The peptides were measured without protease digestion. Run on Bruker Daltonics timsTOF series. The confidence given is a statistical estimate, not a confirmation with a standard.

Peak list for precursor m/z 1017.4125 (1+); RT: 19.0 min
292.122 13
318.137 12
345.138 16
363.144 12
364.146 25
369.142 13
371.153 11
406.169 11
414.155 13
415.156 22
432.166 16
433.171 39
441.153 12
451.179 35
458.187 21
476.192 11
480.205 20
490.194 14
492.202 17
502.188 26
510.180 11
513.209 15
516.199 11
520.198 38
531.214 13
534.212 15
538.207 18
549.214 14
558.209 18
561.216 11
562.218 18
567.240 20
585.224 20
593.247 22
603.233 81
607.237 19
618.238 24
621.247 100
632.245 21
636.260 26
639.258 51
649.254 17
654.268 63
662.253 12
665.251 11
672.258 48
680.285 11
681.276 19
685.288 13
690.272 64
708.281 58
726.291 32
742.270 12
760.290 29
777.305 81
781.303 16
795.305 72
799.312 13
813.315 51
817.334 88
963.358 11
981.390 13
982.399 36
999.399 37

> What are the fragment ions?
292.122 (y2); 363.144 (int(SSTS)); 364.146 (b3); 433.171 (b4-H2O); 451.179 (b4); 480.205 (y4); 520.198 (b5-H2O); 538.207 (b5); 549.214 (y5-H2O); 567.240 (y5); 621.247 (b6-H2O); 636.260 (y6-H2O); 639.258 (b6); 654.268 (y6); 708.281 (b7-H2O); 726.291 (b7); 795.305 (b8-H2O); 799.312 (y7-H2O); 813.315 (b8); 817.334 (y7); 999.399 (precursor-H2O)

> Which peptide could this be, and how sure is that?
EAYSSTSSW
Conf.: confident, 99%

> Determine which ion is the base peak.
The peak at m/z 621.247 belongs to b6-H2O, i.e. the first 6 residues (EAYSST), charge 1+ after loss of water.